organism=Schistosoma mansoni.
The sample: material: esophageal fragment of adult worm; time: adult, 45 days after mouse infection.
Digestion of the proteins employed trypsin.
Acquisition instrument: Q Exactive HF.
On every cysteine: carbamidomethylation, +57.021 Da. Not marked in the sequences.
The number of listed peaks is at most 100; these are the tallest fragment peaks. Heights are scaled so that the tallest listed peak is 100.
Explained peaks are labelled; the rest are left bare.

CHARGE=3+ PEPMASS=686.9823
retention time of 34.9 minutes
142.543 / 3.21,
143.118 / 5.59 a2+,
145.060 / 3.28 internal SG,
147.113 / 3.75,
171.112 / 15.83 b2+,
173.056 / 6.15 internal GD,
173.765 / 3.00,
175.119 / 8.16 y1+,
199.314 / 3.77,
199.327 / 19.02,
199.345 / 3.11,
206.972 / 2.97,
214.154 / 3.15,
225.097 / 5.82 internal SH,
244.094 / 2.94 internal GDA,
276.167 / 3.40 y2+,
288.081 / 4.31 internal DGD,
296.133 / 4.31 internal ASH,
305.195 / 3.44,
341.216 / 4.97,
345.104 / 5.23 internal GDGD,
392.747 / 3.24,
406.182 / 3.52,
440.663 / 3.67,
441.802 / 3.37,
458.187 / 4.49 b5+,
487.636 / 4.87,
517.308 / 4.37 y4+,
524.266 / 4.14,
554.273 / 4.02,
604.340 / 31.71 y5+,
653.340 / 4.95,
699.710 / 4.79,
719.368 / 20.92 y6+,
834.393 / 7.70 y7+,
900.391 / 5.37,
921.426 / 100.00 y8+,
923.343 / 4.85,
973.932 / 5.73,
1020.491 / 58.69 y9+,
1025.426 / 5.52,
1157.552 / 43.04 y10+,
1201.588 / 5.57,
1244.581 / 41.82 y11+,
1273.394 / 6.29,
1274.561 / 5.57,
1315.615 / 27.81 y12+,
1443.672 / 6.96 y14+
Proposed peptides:
- IGDGDASGAASHVSDDSLQTR [99%]
Modified residues: none
Molecular formula: C81H131N27O36
Precursor error: +0.0 ppm
Intensity explained: 77%
Backbone bonds with an ion: 14 of 20
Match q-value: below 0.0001
From protein: Protein-tyrosine-phosphatase (A0A3Q0KEX7)
Location: 433-453
Protein's organism: Schistosoma mansoni
Observed mass: 2057.925 Da
Residues the ladder does not order: I1-G2, D3-D5, A6-S7, G8-A9, L18-Q19